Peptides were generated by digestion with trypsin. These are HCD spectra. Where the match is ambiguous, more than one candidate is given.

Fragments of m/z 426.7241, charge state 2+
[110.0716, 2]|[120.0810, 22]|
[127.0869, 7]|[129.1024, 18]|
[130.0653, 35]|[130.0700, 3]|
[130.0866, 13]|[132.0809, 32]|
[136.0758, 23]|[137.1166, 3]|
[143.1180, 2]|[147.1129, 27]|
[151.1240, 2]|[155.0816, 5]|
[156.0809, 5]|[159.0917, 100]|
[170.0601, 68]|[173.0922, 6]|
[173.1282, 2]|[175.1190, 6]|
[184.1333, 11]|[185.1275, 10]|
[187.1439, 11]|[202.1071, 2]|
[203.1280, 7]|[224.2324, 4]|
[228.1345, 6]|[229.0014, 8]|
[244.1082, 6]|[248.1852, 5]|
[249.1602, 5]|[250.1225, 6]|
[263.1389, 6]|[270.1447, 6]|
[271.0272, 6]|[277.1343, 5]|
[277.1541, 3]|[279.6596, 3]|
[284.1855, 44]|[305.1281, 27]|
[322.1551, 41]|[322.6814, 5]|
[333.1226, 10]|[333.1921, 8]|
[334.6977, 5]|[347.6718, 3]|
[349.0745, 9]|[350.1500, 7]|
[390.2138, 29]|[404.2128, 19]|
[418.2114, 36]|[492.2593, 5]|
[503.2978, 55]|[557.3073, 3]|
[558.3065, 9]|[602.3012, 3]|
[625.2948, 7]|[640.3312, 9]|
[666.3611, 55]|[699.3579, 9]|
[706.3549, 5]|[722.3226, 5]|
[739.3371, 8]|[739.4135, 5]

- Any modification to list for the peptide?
  None.

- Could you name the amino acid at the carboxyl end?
  Lysine, K.

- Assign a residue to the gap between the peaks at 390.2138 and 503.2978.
  Observed difference: 113.0840. Matching residue: leucine or isoleucine (L/I). Residue mass: 113.0841.

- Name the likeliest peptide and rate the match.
  WYLGWK 99%

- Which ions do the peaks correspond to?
  - 129.10: y1-H2O
- 130.09: y1-NH3
- 136.08: immonium Y
- 147.11: y1
- 159.09: immonium W
- 244.11: int(GW)
- 249.16: int(YL-CO)
- 277.15: int(YL)
- 322.16: a2
- 333.19: y2
- 350.15: b2
- 390.21: y3
- 418.21: precursor-NH3(2+)
- 503.30: y4
- 666.36: y5

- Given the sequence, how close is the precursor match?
  Error +0.7 ppm vs. calculated m/z 426.7238.